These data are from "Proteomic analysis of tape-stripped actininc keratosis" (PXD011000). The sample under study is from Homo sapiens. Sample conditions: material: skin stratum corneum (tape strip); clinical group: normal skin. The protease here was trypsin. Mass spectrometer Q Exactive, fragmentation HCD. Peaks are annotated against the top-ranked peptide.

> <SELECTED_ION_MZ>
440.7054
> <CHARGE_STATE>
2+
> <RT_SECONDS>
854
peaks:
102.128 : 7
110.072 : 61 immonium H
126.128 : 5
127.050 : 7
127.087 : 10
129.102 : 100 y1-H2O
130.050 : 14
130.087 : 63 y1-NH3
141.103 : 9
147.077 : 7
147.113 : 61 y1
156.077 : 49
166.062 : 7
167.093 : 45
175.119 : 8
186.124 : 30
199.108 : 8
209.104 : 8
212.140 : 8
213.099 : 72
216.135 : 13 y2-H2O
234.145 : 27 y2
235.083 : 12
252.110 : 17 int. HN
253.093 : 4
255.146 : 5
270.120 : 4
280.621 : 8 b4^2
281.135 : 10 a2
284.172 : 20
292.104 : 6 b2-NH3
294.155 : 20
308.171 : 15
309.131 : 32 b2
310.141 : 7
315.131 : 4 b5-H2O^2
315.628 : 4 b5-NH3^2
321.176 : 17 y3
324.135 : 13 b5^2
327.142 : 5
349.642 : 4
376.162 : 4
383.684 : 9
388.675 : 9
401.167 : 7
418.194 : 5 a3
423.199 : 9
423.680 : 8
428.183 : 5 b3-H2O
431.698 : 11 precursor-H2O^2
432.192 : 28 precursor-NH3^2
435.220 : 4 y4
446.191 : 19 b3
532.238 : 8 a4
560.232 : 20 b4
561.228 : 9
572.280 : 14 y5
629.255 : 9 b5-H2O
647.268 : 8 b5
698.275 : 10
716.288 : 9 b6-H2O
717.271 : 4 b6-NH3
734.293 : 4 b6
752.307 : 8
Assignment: [Carbamidomethyl]-NHHNSSK, toss-up; alternatively NH[Carbamidomethyl]HNSSK, long shot
The fragments leave the site open.
Measured neutral mass: 879.396 Da